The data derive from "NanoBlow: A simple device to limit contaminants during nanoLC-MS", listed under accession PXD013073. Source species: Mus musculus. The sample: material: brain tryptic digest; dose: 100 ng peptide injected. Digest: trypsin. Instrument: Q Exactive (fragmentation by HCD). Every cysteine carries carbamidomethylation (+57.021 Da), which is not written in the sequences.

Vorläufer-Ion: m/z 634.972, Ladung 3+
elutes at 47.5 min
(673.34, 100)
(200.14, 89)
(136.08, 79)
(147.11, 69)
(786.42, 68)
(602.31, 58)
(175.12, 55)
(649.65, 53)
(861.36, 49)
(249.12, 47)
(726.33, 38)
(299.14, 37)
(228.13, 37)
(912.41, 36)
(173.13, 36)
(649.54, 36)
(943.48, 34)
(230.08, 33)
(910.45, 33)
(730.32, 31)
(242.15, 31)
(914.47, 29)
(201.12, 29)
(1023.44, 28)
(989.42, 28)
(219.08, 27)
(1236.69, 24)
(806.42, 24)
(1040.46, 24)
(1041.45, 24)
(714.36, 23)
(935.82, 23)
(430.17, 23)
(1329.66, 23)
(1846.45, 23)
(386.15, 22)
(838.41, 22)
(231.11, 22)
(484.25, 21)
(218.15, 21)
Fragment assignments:
147.11	y1
200.14	y2-H2O
201.12	y2-NH3
218.15	y2
484.25	y4
673.34	b6
730.32	y6
786.42	b7
861.36	y7
914.47	b8
989.42	y8
Candidate: RPFSQGLQQMMDHEAK - 0.99
PTMs: none; Molecular formula: C80H127N25O25S2; Calculated monoisotopic mass: 1901.8876 Da; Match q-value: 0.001; Protein's organism: Mus musculus